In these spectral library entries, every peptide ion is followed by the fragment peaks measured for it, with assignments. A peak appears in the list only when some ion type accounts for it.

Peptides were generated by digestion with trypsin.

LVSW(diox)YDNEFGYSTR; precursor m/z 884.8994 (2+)
120.081=18 [imm. F]
136.075=18 [imm. Y]
185.162=98 [a2]
306.106=32 [int SW(diox)]
363.200=32 [y3]
526.263=13 [y4]
583.283=57 [y5]
730.352=72 [y6]
859.396=32 [y7]
973.438=67 [y8]
1070.448=12 [y9-H2O]
1088.461=96 [y9]
1251.529=85 [y10]
1452.575=17 [y11-NH3]
1469.592=17 [y11]
1538.618=13 [y12-H2O]
1556.631=100 [y12]
Estimated probability: 90%

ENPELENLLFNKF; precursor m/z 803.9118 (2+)
102.055=43 [a1]
120.081=100 [imm. F]
294.181=58 [y2]
340.187=42 [int PEL]
408.225=46 [y3]
469.227=40 [int PELE]
555.290=65 [y4]
668.373=62 [y5]
696.357=55 [int PELENL]
895.503=43 [y7]
921.440=29 [b8-H2O]
1024.543=65 [y8]
1137.628=87 [y9]
1266.667=36 [y10]
1346.703=33 [y11-NH3]
1363.727=67 [y11]
Estimated probability: 99%